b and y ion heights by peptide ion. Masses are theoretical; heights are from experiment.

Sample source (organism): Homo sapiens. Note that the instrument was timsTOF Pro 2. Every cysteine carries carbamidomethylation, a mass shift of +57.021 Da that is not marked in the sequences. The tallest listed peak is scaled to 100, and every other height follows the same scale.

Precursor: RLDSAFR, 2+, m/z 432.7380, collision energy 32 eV
385.219 100 b3
472.251 41 b4
480.257 69 y4
543.289 65 b5
595.283 97 y5
708.367 56 y6

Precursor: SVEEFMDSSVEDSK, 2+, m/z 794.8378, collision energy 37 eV
316.150 100 b3
445.193 92 b4
478.214 65 y4
577.283 51 y5
592.261 73 b5
664.315 94 y6
723.302 11 b6
751.347 79 y7
838.329 43 b7
866.374 81 y8
925.361 66 b8
997.414 9 y9
1012.393 43 b9
1144.483 63 y10
1273.525 59 y11
1402.568 46 y12
1442.563 9 b13

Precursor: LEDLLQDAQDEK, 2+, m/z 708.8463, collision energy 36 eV
243.134 55 b2
276.155 57 y2
358.161 91 b3
391.182 63 y3
471.245 44 b4
519.241 52 y4
584.329 85 b5
705.305 100 y6
833.364 37 y7
898.452 26 b8
946.448 58 y8
1059.532 68 y9
1174.559 48 y10

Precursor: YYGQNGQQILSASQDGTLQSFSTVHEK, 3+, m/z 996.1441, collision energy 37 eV
413.214 12 y3
626.257 36 b5
638.830 64 y11^2
667.341 100 y12^2
700.362 47 y6
847.431 36 y7
911.434 45 y17^2
939.396 53 b8
967.976 79 y18^2
1052.480 59 b9
1088.548 10 y20^2
1165.564 53 b10
1175.605 20 y10
1238.109 77 y23^2
1302.138 49 y24^2
1330.649 62 y25^2
1333.675 13 y12

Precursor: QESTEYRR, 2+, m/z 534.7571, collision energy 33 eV
494.283 59 y3
575.231 19 b5
623.326 45 y4
724.374 100 y5
811.406 29 y6
894.395 74 b7
940.448 26 y7

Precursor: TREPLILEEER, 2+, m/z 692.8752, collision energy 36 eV
387.199 100 b3
433.204 56 y3
562.247 70 y4
710.420 67 b6
998.552 61 y8
1081.589 64 b9
1127.594 40 y9
1210.631 46 b10

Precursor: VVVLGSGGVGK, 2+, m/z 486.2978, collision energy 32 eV
199.144 40 b2
360.224 40 y4
417.246 100 y5
504.278 7 y6
561.299 43 y7
674.383 22 y8
773.452 58 y9
872.520 36 y10

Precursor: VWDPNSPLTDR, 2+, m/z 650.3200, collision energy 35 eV
286.155 71 b2
290.146 71 y2
401.182 65 b3
498.235 39 b4
601.330 36 y5
688.362 52 y6
699.310 23 b6
802.405 38 y7
899.458 100 y8
1014.485 52 y9
1200.564 6 y10

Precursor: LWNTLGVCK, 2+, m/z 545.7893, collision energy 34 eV
300.171 13 b2
307.143 78 y2
406.212 35 y3
414.214 8 b3
463.233 99 y4
515.261 17 b4
576.317 95 y5
677.365 19 y6
685.367 7 b6
791.408 100 y7
944.466 10 b8
977.487 30 y8

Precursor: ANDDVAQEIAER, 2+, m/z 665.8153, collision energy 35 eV
375.199 23 y3
416.141 39 b4
488.283 52 y4
515.210 33 b5
586.247 32 b6
617.325 19 y5
714.305 24 b7
745.384 63 y6
816.421 100 y7
843.348 13 b8
915.489 24 y8
1030.516 21 y9
1145.543 10 y10

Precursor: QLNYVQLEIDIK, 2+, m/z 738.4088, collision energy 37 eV
242.150 41 b2
260.197 89 y2
356.193 65 b3
375.224 52 y3
488.308 75 y4
519.256 62 b4
617.350 48 y5
618.325 93 b5
730.435 31 y6
746.383 100 b6
858.493 32 y7
859.467 79 b7
957.562 41 y8
988.510 56 b8
1120.625 42 y9
1234.668 36 y10